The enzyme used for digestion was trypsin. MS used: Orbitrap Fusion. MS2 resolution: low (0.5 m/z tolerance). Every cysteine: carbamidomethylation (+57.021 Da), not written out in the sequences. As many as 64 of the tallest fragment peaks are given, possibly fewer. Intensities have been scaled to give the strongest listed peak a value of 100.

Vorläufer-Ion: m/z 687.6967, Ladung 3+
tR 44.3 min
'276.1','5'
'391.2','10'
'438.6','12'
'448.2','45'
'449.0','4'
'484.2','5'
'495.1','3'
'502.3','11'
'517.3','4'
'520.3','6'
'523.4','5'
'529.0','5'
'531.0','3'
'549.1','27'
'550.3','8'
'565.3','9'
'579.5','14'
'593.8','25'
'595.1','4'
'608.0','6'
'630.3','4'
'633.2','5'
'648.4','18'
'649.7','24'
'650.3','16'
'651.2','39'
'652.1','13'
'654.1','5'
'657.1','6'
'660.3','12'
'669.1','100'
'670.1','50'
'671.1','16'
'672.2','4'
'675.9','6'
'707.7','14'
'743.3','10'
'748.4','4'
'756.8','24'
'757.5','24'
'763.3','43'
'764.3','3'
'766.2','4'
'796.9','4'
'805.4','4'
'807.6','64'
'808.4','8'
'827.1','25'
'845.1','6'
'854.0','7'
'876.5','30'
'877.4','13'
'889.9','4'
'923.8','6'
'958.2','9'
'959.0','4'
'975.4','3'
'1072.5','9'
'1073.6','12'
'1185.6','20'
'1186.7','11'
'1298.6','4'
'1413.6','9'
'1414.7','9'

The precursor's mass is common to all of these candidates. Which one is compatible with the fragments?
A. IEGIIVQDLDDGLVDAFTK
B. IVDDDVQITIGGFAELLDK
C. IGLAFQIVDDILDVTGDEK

C. b and y ion matches: 0 for A, 1 for B and 19 for C.

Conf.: 0.99
Peak assignments: 276.1 -> y(2), 391.2 -> y(3), 438.6 -> y(8)²⁺, 448.2 -> y(4), 449.0 -> y(4) M+1, 484.2 -> b(5)-H2O, 495.1 -> y(9)²⁺, 502.3 -> b(5), 549.1 -> y(5), 550.3 -> y(5) M+1, 648.4 -> y(6), 649.7 -> b(12)²⁺, 660.3 -> y(12)²⁺, 743.3 -> b(7), 756.8 -> b(14)²⁺, 763.3 -> y(7), 764.3 -> y(7) M+1, 807.6 -> b(15)²⁺, 827.1 -> b(16)-H2O²⁺, 845.1 -> y(15)-H2O²⁺, 854.0 -> y(15)²⁺, 876.5 -> y(8), 877.4 -> y(8) M+1, 958.2 -> b(18)²⁺, 1072.5 -> b(10), 1185.6 -> b(11), 1186.7 -> b(11) M+1, 1298.6 -> b(12), 1413.6 -> b(13), 1414.7 -> b(13) M+1